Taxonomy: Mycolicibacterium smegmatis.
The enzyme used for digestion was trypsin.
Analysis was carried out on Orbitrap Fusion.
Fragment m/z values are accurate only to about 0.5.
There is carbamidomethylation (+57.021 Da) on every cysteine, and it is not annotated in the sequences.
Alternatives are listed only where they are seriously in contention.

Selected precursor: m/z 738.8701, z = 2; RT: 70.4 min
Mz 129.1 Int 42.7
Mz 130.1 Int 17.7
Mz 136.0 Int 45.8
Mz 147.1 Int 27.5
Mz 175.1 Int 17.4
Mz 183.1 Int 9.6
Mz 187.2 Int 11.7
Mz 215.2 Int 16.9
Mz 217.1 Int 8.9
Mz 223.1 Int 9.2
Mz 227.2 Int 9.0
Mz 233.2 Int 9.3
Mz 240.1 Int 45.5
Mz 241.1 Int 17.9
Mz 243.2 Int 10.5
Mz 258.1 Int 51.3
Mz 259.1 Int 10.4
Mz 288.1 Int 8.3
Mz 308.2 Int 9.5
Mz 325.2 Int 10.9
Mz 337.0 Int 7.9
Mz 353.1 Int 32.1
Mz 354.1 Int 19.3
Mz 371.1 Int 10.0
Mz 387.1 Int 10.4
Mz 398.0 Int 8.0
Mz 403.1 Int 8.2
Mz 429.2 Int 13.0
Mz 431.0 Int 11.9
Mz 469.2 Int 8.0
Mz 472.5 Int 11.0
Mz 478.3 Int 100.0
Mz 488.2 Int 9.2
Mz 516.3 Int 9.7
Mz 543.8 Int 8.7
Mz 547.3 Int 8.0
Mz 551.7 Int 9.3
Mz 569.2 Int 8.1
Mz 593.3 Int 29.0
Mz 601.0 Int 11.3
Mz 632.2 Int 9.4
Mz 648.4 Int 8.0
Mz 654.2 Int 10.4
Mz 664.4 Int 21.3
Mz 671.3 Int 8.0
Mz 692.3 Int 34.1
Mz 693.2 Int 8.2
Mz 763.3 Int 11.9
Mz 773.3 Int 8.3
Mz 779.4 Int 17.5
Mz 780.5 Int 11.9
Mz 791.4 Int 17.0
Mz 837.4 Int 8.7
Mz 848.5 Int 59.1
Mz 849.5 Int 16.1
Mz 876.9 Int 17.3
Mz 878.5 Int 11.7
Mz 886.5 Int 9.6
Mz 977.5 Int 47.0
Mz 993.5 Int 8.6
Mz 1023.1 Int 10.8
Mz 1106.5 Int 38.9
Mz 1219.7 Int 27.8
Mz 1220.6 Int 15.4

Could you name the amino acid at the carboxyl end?
R, that is, arginine.

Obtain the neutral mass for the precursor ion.
1475.726 Da, which is the difference m/z − 1.00728 multiplied by 2.

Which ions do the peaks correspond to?
- 175.1: y1
- 240.1: b2-H2O
- 258.1: b2
- 353.1: b3-H2O
- 371.1: b3
- 478.3: y4
- 593.3: y5
- 692.3: y6
- 693.2: y6 iso1
- 791.4: y7
- 848.5: y8
- 849.5: y8 iso1
- 977.5: y9
- 1106.5: y10
- 1219.7: y11
- 1220.6: y11 iso1

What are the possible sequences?
EQLEEGVVDGFVR - 99%

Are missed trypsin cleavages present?
Missed cleavages: none.

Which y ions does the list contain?
y1, y4, y5, y6, y7, y8, y9, y10 and y11.